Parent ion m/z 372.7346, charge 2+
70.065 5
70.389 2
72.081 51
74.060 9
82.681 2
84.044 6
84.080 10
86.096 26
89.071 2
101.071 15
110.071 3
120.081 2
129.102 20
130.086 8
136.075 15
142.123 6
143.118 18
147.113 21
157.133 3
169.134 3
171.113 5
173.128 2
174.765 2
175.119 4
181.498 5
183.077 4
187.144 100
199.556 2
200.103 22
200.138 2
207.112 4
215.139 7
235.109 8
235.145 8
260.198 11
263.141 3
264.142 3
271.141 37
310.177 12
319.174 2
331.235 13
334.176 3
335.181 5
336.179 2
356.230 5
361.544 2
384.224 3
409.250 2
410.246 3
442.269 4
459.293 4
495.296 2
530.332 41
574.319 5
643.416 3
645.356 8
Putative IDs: {"TIAQALK": 0.99}
Molecular formula: C33H61N9O10 | Precursor error: +0.7 ppm | Intensity explained: 63% | Bond coverage: 6 of 6 | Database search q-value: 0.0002 | Protein's organism: Toxoplasma gondii | Precursor neutral mass: 743.455 Da
Assignments: y1+ (147.11) | y2+ (260.20) | y3+ (331.24) | y4+ (459.29) | y5+ (530.33) | y6+ (643.42) | b2+ (215.14) | y1-H2O+ (129.10) | y1-NH3+ (130.09) | y4-NH3+ (442.27) | a1+ (74.06) | a2+ (187.14) | int. AQ (200.10) | int. AQA (271.14) | int. IAQA (384.22) | Q-NH3 immonium (84.04) | K-NH3 immonium (84.08) | L/I immonium (86.10) | Q immonium (101.07)

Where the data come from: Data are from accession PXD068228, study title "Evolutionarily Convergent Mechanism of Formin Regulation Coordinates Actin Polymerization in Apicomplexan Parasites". Source species: Toxoplasma gondii ME49. Recorded for this sample: strain: ME49; extract: in-gel tryptic digest. The enzyme used for digestion was trypsin. Tandem mass spectra were obtained on Orbitrap Eclipse.